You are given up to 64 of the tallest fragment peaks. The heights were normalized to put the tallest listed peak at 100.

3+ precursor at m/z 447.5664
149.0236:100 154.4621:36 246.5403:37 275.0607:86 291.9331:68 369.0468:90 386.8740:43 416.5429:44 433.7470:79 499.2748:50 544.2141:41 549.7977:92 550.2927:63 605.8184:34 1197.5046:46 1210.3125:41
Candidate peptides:
1. NQTMIRNPNPR (strong, 90%)
Modifications: none | Error: -0.4 ppm | Cleavages seen: 3 of 10 | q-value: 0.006 | Residues whose order the peaks leave open: N1-Q2, I5-R11
Assigned peaks: 433.7470 is y7^2, 499.2748 is y8^2, 549.7977 is y9^2

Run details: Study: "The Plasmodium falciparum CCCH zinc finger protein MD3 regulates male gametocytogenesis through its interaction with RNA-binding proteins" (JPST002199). Recorded for this sample: organism: Plasmodium falciparum. The digesting enzyme was trypsin. The technique used to fragment the peptides was HCD.